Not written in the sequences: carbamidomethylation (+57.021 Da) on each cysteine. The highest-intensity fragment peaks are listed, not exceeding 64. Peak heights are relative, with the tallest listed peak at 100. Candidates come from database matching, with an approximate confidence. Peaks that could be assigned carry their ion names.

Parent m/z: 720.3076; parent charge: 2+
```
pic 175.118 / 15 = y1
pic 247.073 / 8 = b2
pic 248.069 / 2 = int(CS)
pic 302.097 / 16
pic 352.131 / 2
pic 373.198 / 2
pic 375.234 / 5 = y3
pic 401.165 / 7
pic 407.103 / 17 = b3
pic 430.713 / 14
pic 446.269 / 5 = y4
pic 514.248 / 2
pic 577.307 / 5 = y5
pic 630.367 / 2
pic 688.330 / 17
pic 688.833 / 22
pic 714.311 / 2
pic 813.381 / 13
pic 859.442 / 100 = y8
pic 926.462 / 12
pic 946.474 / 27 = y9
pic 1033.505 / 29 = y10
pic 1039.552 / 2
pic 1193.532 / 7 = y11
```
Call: MDCSSPNAMASLR
Reliability: 0.99
Close rivals: nothing close
Formula: C55H94N18O21S3
Calculated monoisotopic mass: 1438.6003 Da
Precursor mass error: +0.2 ppm
Bond coverage: 8 of 12
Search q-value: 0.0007

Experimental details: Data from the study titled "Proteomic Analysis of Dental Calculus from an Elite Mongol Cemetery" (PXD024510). The digest was prepared with trypsin. Acquisition instrument: Q Exactive.